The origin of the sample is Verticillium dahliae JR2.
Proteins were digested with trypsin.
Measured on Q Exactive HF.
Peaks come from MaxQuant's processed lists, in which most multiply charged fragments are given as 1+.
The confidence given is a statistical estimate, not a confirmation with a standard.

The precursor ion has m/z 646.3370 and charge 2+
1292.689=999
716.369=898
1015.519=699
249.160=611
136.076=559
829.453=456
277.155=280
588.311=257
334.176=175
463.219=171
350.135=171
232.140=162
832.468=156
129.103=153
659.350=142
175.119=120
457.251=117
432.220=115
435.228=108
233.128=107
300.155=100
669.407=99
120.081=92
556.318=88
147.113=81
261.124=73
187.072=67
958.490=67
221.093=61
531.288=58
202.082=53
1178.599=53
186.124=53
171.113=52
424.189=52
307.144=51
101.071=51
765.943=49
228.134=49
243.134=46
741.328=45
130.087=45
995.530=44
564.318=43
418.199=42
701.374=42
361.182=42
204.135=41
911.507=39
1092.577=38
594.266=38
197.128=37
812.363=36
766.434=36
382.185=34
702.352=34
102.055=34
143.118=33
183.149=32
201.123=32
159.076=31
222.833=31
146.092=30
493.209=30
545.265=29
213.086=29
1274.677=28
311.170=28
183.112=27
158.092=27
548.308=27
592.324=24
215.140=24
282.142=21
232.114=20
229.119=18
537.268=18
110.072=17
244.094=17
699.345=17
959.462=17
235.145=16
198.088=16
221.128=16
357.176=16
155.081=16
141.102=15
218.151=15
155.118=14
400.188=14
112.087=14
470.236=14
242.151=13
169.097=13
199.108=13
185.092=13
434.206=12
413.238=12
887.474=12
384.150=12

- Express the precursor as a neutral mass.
  1290.659 Da, i.e. (m/z − 1.00728) × 2.

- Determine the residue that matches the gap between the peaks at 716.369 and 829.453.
  The peaks are 113.084 apart, matching leucine or isoleucine (L/I) with residue mass 113.084.

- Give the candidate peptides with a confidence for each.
  1. LYGEIGAGVAEGR 99%

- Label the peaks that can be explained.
  716.369 [y8]; 1015.519 [y11]; 249.160 [a2]; 136.076 [imm. Y]; 829.453 [y9]; 277.155 [b2]; 588.311 [y6]; 334.176 [b3]; 463.219 [b4]; 350.135 [internal YGE]; 232.140 [y2]; 659.350 [y7]; 175.119 [y1]; 432.220 [y4]; 435.228 [a4]; 300.155 [internal GEI]; 187.072 [internal GE]; 958.490 [y10]; 221.093 [internal YG]; 531.288 [y5]; 171.113 [internal IG]; 228.134 [internal AGV]; 243.134 [internal EI]; 361.182 [y3]; 102.055 [imm. E]; 143.118 [internal IG-CO]; 159.076 [internal GE-CO]; 158.092 [y1-NH3]; 215.140 [internal EI-CO]; 282.142 [internal GEI-H2O]; 699.345 [y8-NH3]; 357.176 [internal GEIG]; 112.087 [imm. R-NH3]; 242.151 [internal IGA]

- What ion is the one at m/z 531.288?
  Ion y5 is the peak at m/z 531.288: the last 5 residues (VAEGR), charge 1+.